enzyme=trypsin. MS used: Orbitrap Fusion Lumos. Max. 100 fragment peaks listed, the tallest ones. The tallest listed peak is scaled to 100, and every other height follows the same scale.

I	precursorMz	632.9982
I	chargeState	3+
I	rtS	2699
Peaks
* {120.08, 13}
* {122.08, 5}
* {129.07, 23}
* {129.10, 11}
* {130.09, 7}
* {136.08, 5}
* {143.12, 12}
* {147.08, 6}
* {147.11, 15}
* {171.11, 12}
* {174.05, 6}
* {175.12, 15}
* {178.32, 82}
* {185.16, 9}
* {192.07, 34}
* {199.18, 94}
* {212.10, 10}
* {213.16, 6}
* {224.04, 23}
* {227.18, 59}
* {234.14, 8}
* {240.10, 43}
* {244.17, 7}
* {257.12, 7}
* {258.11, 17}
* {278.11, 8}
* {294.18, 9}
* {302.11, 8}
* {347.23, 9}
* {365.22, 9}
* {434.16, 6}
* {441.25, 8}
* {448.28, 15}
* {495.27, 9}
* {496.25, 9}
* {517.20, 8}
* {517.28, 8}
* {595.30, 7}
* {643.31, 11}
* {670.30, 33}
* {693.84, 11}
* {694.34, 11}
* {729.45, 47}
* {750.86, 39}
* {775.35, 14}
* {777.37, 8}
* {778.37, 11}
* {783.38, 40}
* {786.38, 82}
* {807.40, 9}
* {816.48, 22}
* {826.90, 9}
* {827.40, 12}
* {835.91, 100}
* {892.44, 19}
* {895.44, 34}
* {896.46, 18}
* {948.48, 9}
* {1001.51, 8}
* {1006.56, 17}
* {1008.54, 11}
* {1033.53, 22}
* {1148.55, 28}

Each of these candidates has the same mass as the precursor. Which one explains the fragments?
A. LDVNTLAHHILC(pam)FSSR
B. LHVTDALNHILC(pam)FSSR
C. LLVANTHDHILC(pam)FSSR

Choice C, LLVANTHDHILC(pam)FSSR.

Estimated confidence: very strong, 99%
Peaks accounted for:
Imm-F: 120.08
internal VA-CO: 143.12
internal VA: 171.11
y1: 175.12
internal LV-CO: 185.16
a2: 199.18
internal LV: 213.16
b2: 227.18
y4: 496.25
y10++: 643.31
y5: 670.30
y11++: 693.84
y11++ isotope: 694.34
y12++: 750.86
y13-H2O++: 777.37
y6: 783.38
y13++: 786.38
y14-H2O++: 826.90
y14-NH3++: 827.40
y14++: 835.91
y15++: 892.44
y7: 896.46
b9: 1001.51
y8: 1033.53
y9: 1148.55